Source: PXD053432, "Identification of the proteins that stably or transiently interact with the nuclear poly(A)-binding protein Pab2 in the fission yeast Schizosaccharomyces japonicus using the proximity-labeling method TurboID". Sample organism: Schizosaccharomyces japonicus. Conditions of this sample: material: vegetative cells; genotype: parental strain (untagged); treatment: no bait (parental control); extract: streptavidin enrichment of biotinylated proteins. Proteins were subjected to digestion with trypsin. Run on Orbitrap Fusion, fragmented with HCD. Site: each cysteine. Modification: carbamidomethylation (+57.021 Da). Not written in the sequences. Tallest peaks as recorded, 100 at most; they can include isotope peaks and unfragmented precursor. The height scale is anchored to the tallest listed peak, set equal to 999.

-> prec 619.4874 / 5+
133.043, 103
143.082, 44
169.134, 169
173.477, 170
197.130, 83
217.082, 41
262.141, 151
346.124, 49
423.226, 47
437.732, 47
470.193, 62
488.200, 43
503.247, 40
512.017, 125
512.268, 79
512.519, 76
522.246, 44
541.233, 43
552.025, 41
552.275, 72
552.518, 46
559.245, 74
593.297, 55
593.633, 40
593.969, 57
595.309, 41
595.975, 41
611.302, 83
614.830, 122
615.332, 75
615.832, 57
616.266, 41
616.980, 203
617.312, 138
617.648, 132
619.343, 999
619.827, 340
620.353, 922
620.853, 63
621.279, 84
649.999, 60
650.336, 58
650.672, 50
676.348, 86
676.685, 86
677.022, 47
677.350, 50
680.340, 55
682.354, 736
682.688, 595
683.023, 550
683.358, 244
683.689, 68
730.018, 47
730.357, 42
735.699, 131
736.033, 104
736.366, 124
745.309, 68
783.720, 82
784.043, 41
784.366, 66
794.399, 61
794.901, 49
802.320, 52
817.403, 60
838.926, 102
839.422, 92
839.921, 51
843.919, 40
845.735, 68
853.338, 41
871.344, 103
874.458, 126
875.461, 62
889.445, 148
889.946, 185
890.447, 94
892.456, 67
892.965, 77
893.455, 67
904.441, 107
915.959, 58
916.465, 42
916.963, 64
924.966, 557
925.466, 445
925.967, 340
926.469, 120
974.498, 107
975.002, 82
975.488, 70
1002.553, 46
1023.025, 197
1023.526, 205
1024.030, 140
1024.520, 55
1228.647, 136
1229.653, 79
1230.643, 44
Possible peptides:
#1 AASEQ(+0.98)AGEGSCPVATSSHHPEKPTSVLDDK (98%)
Formula: C127H201N37O51S | Calculated monoisotopic mass: 3092.3993 Da | Precursor error: +0.4 ppm | Bond coverage: 17 of 29 | Precursor neutral mass: 3092.401 Da | Residues the ladder does not order: S3-Q5, S16-H19, P20-E21, P23-T24, S25-D28, D29-K30
Peak annotations:
| m/z | ion |
|---|---|
| 133.043 | Imm-C(cam) |
| 143.082 | b2 |
| 169.134 | internal PV-28 |
| 197.130 | internal PV |
| 217.082 | internal SE |
| 262.141 | y2 |
| 346.124 | internal SEQ(+0.98) |
| 437.732 | y8^2+ |
| 470.193 | b5-18 |
| 488.200 | b5 |
| 541.233 | b6-18 |
| 559.245 | b6 |
| 593.297 | y16^3+ |
| 593.633 | y16^3+ M+1 |
| 593.969 | y16^3+ M+2 |
| 614.830 | y11^2+ |
| 615.332 | y11^2+ M+1 |
| 615.832 | y11^2+ M+2 |
| 616.266 | b7 |
| 616.980 | y17^3+ |
| 617.312 | y17^3+ M+1 |
| 617.648 | y17^3+ M+2 |
| 649.999 | y18^3+ |
| 650.336 | y18^3+ M+1 |
| 650.672 | y18^3+ M+2 |
| 676.348 | y6 |
| 677.350 | y6 M+1 |
| 682.354 | y19^3+ |
| 682.688 | y19^3+ M+1 |
| 683.023 | y19^3+ M+2 |
| 683.358 | y19^3+ M+3 |
| 735.699 | y20^3+ |
| 736.033 | y20^3+ M+1 |
| 736.366 | y20^3+ M+2 |
| 745.309 | b8 |
| 783.720 | y22^3+ |
| 802.320 | b9 |
| 838.926 | y15^2+ |
| 839.422 | y15^2+ M+1 |
| 839.921 | y15^2+ M+2 |
| 845.735 | y24^3+ |
| 871.344 | b10-18 |
| 874.458 | y8 |
| 875.461 | y8 M+1 |
| 889.445 | y16^2+ |
| 889.946 | y16^2+ M+1 |
| 890.447 | y16^2+ M+2 |
| 915.959 | y17-18^2+ |
| 916.465 | y17-18^2+ M+1 |
| 916.963 | y17-18^2+ M+2 |
| 924.966 | y17^2+ |
| 925.466 | y17^2+ M+1 |
| 925.967 | y17^2+ M+2 |
| 926.469 | y17^2+ M+3 |
| 974.498 | y18^2+ |
| 975.002 | y18^2+ M+1 |
| 1002.553 | y9 |
| 1023.025 | y19^2+ |
| 1023.526 | y19^2+ M+1 |
| 1024.030 | y19^2+ M+2 |
| 1228.647 | y11 |
| 1229.653 | y11 M+1 |